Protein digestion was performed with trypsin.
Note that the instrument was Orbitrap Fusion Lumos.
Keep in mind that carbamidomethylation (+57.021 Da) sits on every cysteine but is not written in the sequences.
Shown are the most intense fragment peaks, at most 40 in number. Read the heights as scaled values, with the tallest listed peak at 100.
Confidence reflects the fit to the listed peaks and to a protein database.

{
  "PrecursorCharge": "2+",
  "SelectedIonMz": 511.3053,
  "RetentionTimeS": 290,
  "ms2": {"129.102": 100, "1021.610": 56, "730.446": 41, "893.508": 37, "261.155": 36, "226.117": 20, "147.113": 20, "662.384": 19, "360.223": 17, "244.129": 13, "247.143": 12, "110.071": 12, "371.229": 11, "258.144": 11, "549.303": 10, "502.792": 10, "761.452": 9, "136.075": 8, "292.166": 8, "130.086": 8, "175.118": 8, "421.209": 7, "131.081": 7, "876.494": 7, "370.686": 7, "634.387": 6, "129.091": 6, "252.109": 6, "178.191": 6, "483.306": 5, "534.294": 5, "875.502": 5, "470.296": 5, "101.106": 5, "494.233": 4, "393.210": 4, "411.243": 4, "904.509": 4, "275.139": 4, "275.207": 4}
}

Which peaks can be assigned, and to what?
101.11 -> a1 | 129.10 -> y1-H2O | 130.09 -> y1-NH3 | 136.08 -> imm Y | 147.11 -> y1 | 244.13 -> y2-NH3 | 258.14 -> internal SGL | 261.16 -> y2 | 275.14 -> b2-NH3 | 292.17 -> b2 | 360.22 -> y3 | 371.23 -> internal SGLI | 421.21 -> internal YSGL | 502.79 -> precursor-NH3 2+ | 549.30 -> b5 | 662.38 -> b6 | 730.45 -> y7 | 761.45 -> b7 | 875.50 -> b8 | 876.49 -> y8-NH3 | 893.51 -> y8 | 1021.61 -> precursor

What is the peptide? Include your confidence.
KYSGLIVNK
Confidence: 99%
Lower-ranked matches: none close

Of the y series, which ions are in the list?
y1, y2, y3, y7 and y8.

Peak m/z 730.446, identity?
m/z 730.446 is identified as y7, representing the last 7 residues (SGLIVNK), charge 1+.

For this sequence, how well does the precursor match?
The deviation from the calculated m/z of 511.3057 is -0.7 ppm.